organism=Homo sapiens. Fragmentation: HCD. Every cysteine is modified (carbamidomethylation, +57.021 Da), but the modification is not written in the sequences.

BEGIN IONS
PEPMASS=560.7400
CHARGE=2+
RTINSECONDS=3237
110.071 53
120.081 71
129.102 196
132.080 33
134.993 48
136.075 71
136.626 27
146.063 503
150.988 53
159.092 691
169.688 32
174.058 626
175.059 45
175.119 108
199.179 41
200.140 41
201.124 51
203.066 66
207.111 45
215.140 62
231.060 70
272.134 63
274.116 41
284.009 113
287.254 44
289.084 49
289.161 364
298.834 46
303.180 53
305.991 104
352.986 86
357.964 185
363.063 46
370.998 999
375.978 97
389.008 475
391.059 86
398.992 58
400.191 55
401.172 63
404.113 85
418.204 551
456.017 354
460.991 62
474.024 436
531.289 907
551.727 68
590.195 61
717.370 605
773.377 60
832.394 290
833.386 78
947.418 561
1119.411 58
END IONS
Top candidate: (ac)-MDDWLENR [99%]
PTMs: acetylation on the N-terminus | Chemical formula: C47H69N13O17S | Monoisotopic mass: 1119.4655 Da | Explained intensity: 58% | Bonds covered: 7 of 7 | From protein: DnaJ homolog subfamily C member 1 (DNAJC1, Q96KC8) | Location: 312-319 | Organism: Homo sapiens
Ions assigned: 146.063 (a1), 159.092 (imm(W)), 174.058 (b1), 175.059 (b1 M+1), 175.119 (y1), 203.066 (int DD-28), 231.060 (int DD), 272.134 (y2-17), 289.084 (b2), 289.161 (y2), 400.191 (y3-18), 401.172 (y3-17), 404.113 (b3), 418.204 (y3), 531.289 (y4), 551.727 (p-18^2+), 590.195 (b4), 717.370 (y5), 832.394 (y6), 947.418 (y7)